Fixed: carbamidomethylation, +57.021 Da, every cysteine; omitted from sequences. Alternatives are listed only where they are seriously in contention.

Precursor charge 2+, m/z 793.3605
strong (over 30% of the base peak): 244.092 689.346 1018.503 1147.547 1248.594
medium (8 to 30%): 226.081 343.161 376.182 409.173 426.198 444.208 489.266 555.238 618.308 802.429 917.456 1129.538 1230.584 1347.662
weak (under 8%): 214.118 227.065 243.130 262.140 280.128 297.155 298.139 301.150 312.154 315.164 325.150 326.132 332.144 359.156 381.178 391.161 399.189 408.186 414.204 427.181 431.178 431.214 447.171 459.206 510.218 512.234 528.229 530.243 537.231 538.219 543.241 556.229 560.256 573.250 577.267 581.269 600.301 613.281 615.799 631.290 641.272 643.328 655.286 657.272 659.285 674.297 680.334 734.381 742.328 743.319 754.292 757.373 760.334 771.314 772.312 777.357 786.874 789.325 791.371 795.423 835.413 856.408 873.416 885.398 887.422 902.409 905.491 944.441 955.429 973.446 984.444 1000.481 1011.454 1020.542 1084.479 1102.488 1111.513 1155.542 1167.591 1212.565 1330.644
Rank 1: SIDDPNYTVGFSDR [good, 90%]
Chemical formula: C68H100N18O26
Monoisotopic mass: 1584.7056 Da
Precursor mass error: +0.5 ppm
Explained intensity: 3%
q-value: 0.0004
Neutral mass: 1584.706 Da
Order taken from the database: S1-D4, Y7-T8, G10-R14
What each peak is: 581.269 (y5), 680.334 (y6), 944.441 (y8), 1155.542 (y10), 431.178 (b4), 528.229 (b5), 298.139 (b3-H2O), 510.218 (b5-H2O)

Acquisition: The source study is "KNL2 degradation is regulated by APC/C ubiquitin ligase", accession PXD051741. Species of origin: Arabidopsis thaliana. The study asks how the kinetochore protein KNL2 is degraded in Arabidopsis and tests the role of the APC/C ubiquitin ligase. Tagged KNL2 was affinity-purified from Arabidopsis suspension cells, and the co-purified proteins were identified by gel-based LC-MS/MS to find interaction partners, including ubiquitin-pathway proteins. Digested with trypsin. Acquisition instrument: maXis.